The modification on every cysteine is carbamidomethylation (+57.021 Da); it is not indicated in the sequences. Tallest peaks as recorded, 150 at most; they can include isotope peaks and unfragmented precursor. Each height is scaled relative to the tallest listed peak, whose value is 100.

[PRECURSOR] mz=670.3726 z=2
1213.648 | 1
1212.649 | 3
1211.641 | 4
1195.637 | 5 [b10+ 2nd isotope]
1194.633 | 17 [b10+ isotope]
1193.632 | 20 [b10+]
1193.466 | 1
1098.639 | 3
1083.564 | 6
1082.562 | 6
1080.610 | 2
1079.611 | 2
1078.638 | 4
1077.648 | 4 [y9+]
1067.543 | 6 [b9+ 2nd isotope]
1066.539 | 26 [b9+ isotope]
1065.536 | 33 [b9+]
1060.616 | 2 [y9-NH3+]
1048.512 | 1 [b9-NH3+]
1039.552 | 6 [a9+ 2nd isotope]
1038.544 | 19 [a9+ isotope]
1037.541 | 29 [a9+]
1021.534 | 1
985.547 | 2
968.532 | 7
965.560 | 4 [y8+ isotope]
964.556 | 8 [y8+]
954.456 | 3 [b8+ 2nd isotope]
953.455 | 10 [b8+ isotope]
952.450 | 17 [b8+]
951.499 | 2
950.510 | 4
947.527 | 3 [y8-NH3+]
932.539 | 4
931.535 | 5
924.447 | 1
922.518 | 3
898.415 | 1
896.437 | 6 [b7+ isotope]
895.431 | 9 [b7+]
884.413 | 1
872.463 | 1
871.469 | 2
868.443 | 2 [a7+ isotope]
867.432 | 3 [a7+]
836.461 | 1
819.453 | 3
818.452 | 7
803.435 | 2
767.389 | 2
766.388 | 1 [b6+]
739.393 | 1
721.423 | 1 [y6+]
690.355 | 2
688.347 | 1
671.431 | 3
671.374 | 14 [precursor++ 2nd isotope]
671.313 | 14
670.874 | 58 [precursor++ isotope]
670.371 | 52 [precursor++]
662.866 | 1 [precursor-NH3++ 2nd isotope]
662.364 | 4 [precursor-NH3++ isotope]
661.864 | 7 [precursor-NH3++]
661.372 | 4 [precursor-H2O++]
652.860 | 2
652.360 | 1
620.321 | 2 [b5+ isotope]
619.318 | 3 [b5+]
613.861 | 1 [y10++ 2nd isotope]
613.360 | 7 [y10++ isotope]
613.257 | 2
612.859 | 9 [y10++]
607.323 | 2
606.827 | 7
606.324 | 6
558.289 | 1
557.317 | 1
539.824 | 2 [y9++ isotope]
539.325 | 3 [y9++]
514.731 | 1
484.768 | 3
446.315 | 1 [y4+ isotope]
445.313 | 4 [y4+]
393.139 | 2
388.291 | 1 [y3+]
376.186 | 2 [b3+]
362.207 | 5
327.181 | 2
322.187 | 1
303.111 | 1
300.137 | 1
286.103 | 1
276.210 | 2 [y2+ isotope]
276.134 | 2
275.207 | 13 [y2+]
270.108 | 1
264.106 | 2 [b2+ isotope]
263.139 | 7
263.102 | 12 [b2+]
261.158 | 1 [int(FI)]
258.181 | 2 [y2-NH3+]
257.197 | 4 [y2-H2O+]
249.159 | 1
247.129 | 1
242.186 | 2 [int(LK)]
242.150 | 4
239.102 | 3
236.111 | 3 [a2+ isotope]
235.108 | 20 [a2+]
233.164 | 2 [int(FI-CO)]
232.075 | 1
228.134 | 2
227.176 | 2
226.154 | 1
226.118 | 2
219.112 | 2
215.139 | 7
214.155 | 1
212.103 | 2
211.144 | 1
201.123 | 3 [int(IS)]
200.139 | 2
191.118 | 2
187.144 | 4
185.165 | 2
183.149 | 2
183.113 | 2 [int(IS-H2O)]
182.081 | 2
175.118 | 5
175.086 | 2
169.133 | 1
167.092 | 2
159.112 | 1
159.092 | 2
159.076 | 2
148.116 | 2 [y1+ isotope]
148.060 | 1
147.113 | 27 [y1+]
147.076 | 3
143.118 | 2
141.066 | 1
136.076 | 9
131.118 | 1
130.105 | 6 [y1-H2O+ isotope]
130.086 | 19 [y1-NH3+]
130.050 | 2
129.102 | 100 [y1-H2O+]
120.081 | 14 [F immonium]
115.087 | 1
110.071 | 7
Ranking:
  DFISRFEGLKK (99%)
Mods: none | Calculated monoisotopic mass: 1338.7296 Da | Error: +0.8 ppm | Intensity explained: 72% | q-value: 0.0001 | Residues whose order the peaks leave open: S4-R5

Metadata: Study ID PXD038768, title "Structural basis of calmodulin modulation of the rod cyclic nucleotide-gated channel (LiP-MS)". Biological source: Bos taurus. The sample: material: rod outer segment membranes. The proteins underwent trypsin digestion. Spectra were recorded on Orbitrap Exploris 480 using HCD fragmentation.